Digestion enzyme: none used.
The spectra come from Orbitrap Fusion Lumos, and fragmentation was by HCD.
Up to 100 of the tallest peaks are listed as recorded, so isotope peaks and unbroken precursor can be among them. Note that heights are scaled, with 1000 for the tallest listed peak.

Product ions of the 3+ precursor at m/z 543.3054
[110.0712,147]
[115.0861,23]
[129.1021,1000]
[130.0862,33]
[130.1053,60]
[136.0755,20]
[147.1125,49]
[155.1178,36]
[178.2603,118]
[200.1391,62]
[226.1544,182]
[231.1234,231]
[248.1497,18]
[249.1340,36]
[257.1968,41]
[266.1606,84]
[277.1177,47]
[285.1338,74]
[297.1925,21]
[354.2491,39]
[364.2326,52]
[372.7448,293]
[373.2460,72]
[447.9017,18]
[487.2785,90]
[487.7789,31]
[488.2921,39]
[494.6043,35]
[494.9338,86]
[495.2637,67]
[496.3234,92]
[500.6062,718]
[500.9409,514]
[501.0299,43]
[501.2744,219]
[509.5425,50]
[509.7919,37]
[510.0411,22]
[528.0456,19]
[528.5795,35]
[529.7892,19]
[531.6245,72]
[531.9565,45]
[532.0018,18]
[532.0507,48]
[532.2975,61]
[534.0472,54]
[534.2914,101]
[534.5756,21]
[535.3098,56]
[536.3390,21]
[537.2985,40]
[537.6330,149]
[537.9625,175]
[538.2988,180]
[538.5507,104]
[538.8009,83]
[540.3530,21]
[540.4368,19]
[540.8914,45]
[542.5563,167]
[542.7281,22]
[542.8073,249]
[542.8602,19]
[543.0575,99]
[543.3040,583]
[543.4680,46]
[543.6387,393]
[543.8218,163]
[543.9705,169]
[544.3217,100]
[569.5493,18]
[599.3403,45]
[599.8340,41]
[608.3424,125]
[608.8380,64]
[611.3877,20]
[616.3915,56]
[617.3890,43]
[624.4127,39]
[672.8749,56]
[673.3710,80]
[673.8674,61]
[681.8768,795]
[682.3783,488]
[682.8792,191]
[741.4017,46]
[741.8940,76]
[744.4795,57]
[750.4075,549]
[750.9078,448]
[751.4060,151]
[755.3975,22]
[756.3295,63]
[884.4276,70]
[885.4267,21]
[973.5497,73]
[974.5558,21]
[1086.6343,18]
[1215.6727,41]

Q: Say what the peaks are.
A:
imm H 110.0712
b2-H2O 248.1497
b2-NH3 249.1340
internal KK 257.1968
b2 266.1606
internal FE 277.1177
internal HF 285.1338
y6-NH3++ 364.2326
y6++ 372.7448
y6++ iso1 373.2460
y9++ 487.2785
y9++ iso1 487.7789
y4 488.2921
y13+++ 500.6062
y13+++ iso1 500.9409
y13+++ iso2 501.2744
y10-NH3++ 535.3098
precursor-H2O+++ 537.2985
precursor-NH3+++ 537.6330
precursor-NH3+++ iso1 537.9625
precursor-NH3+++ iso2 538.2988
precursor+++ 543.3040
precursor+++ iso1 543.6387
precursor+++ iso2 543.9705
y11-H2O++ 599.3403
y11-NH3++ 599.8340
y11++ 608.3424
y5 616.3915
y5 iso1 617.3890
y12-H2O++ 672.8749
y12-H2O++ iso1 673.3710
y12-H2O++ iso2 673.8674
y12++ 681.8768
y12++ iso1 682.3783
y12++ iso2 682.8792
y13-H2O++ 741.4017
y13-NH3++ 741.8940
y6 744.4795
y13++ 750.4075
y13++ iso1 750.9078
y13++ iso2 751.4060
b8 884.4276
b8 iso1 885.4267
y9 973.5497
y9 iso1 974.5558
y10 1086.6343
y11 1215.6727

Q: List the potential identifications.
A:
1) KHFELGGDKKRKGQ [confident]